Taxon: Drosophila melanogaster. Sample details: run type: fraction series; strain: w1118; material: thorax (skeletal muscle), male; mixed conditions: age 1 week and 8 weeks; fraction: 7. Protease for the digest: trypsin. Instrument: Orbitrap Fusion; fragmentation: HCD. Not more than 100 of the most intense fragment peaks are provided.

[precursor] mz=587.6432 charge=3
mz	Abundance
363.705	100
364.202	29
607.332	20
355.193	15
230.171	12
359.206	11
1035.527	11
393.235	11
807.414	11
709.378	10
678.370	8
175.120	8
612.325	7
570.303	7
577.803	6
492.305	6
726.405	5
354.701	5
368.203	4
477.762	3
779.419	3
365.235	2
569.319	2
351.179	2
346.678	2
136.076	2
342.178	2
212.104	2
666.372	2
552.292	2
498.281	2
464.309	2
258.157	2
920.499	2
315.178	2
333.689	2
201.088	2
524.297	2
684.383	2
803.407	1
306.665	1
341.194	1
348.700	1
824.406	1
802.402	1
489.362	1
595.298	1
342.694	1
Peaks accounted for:
175.120: y1 +R
359.206: y3 +PS
258.157: y4 2+ +R
315.178: y5 2+ +N
726.405: y6 +P
363.705: y6 2+
477.762: y8 2+ +LD
577.803: y10 2+ +AE
393.235: b1 +[+229.1629]-Y
492.305: b2 +V
607.332: b3 +D
678.370: b4 +A
807.414: b5 +E
920.499: b6 +L
1035.527: b7 +D
341.194: y3-H2O
342.178: y3-NH3
498.281: y4-NH3
612.325: y5-NH3
306.665: y5-NH3 2+
709.378: y6-NH3
354.701: y6-H2O 2+
355.193: y6-NH3 2+
824.406: y7-NH3
464.309: a2
779.419: a5
201.088: internal AE
212.104: internal PN
368.203: internal PNR
552.292: internal PNRPS
136.076: Y immonium
230.171: intact tag
Candidates, best first:
1. [+229.1629]-YVDAELDPNRPSR [0.99]
Bond coverage: 11 of 12; From protein: Uncharacterized protein CG45076 (CG45076, C0HK92); Organism: Drosophila melanogaster